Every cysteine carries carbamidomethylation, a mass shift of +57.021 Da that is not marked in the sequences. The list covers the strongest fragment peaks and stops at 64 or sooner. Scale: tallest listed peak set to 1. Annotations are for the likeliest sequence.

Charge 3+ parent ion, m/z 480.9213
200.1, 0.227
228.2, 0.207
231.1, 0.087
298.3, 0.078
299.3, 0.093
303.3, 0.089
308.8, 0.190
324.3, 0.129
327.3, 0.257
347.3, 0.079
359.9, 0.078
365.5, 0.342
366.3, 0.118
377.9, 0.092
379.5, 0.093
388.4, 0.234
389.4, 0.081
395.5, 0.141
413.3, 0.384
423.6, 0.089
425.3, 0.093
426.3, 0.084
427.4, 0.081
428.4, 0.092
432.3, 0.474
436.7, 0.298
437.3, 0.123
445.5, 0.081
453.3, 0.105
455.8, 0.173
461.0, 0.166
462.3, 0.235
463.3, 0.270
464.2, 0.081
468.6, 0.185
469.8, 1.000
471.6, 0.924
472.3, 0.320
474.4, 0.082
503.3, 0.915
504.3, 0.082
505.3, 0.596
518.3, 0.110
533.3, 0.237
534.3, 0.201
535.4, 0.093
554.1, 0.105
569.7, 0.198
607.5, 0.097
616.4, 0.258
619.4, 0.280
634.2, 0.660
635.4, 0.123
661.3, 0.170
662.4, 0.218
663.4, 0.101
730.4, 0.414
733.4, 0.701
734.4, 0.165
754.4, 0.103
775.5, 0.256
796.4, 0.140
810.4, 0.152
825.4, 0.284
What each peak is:
469.8 → b9(2+)
503.3 → y4
634.2 → b12(2+)
505.3 → b10(2+)
432.3 → y3
413.3 → b8(2+)
825.4 → b8
616.4 → y5
228.2 → b4(2+)
569.7 → b11(2+)
437.3 → y8(2+) or b4-H2O
754.4 → b7
377.9 → b7(2+)
303.3 → y2
504.3 → y4 13C
Peptide: KDPNLDAALAEQR
ID confidence: 99%
Formula: C60H101N19O22 | Theoretical neutral mass: 1439.7369 Da | Mass error: +3.6 ppm | Explained intensity: 37% | Cleavages seen: 7 of 12

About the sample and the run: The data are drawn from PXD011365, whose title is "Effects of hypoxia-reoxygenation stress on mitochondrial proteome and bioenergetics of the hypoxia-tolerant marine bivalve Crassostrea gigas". The biological material was derived from Magallana gigas. Sample details: material: gill mitochondria; extract: phosphoprotein-enriched mitochondrial proteins. The sample was digested using trypsin. Fragment masses are of low resolution, good to about 0.5 m/z.